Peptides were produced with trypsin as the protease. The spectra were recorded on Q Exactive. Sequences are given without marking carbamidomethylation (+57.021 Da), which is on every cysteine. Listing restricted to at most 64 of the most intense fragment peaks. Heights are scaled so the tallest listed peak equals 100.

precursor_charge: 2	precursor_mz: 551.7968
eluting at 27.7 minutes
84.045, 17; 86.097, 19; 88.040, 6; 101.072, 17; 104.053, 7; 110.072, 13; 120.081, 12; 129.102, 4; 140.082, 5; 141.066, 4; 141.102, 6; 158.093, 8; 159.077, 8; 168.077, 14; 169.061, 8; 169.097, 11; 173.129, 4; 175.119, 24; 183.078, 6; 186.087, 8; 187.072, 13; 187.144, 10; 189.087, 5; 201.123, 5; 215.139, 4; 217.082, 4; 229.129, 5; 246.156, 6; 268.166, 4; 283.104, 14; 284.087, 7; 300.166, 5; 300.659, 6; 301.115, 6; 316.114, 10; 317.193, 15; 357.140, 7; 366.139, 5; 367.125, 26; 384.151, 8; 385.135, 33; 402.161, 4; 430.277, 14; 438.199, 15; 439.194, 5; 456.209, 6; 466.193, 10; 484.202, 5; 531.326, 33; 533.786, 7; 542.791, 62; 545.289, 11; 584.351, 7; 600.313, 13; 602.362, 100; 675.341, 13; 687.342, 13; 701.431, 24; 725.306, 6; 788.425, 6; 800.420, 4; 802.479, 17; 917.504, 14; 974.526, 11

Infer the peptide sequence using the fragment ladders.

The uncharged mass of the precursor at m/z 551.7968 (2+) is 1101.579 Da.

The y series is read from the C-terminus and starts from water plus a proton (19.018):
y1 175.119: +156.101 = R
y2 246.156: +71.037 = A
y3 317.193: +71.037 = A
y4 430.277: +113.084 = L/I
y5 531.326: +101.049 = T
y6 602.362: +71.036 = A
y7 701.431: +99.069 = V
y8 802.479: +101.048 = T
y9 917.504: +115.025 = D
y10 974.526: +57.022 = G
Step from the final y ion to the whole peptide (MH+): 128.06 = Q

Take a proton (1.007) as the start and read the b series from the N-terminus:
b2 186.087: +185.080 = maybe A + N, or G + Q; order not shown
b3 301.115: +115.028 = D
b4 402.161: +101.046 = T

Matched to QGDTVATIAAR, 1101.578 Da calc. The steps do not tell L from I, so the letters chosen there are not shown by the ladders.

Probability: 99%
Assignments:
m/z 175.12: y(1)
m/z 246.16: y(2)
m/z 317.19: y(3)
m/z 430.28: y(4)
m/z 531.33: y(5)
m/z 602.36: y(6)
m/z 701.43: y(7)
m/z 802.48: y(8)
m/z 917.50: y(9)
m/z 974.53: y(10)
m/z 186.09: b(2)
m/z 301.12: b(3)
m/z 402.16: b(4)
m/z 229.13: y(2)-NH3
m/z 300.17: y(3)-NH3
m/z 584.35: y(6)-H2O
m/z 168.08: b(2)-H2O
m/z 169.06: b(2)-NH3
m/z 283.10: b(3)-H2O
m/z 284.09: b(3)-NH3
m/z 384.15: b(4)-H2O
m/z 385.14: b(4)-NH3
m/z 484.20: b(5)-NH3
m/z 101.07: a(1)
m/z 158.09: a(2)
m/z 542.79: precursor-H2O++
m/z 173.13: int(TV-CO)
m/z 187.14: int(TI-CO)
m/z 189.09: int(DT-CO)
m/z 201.12: int(TV)
m/z 215.14: int(TI)
m/z 217.08: int(DT)
m/z 84.05: imm. Q-NH3
m/z 86.10: imm. L/I
m/z 88.04: imm. D